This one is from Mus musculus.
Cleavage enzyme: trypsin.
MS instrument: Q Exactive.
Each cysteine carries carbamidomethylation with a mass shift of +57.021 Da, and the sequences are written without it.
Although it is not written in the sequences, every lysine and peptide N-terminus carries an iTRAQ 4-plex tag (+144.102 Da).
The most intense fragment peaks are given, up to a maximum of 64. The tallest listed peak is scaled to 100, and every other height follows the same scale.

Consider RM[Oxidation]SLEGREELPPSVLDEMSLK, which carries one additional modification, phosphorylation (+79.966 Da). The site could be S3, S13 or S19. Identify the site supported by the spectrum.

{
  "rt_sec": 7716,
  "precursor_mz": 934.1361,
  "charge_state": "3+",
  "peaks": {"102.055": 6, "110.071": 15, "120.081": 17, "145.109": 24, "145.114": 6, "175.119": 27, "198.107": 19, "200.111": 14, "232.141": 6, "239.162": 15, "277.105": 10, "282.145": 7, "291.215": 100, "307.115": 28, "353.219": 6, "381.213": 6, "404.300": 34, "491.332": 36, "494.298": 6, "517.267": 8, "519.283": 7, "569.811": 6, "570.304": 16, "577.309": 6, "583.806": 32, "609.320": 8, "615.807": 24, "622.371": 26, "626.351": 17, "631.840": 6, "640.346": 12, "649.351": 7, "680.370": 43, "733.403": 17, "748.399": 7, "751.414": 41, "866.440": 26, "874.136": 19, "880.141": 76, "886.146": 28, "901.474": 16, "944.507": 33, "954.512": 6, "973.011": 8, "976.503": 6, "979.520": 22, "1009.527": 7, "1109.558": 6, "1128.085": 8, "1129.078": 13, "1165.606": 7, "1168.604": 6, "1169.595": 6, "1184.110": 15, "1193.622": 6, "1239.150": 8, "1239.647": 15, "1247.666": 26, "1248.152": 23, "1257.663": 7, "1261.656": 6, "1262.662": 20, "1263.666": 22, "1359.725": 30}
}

The modified site is S3, giving RM[Oxidation]S[Phospho]LEGREELPPSVLDEMSLK. Checked against y11 2+ at 680.370, y10 at 1262.662 and y11 at 1359.725: S3 fits, no fit for S13. Ion evidence (y3 at 491.332, y11 2+ at 680.370 and y5 at 751.414) fits S3, not S19.

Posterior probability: 0.99
Fragment ions: 291.215 -> y1 | 680.370 -> y11 2+ | 751.414 -> y5 | 491.332 -> y3 | 404.300 -> y2 | 1359.725 -> y11 | 622.371 -> y4 | 866.440 -> y6 | 145.109 -> whole tag | 615.807 -> b9-H3PO4 2+ | 1263.666 -> y10 iso1 | 979.520 -> y7 | 1262.662 -> y10 | 733.403 -> y5-H2O | 901.474 -> parent-H3PO4 3+ | 517.267 -> b3-H3PO4 | 609.320 -> internal PPSVLD | 1128.085 -> y19-H3PO4 2+ | 282.145 -> internal PPS | 1165.606 -> y9 | 976.503 -> b16-H3PO4 2+ | 102.055 -> imm(E) | 631.840 -> y10 2+ | 494.298 -> internal PPSVL | 381.213 -> internal PPSV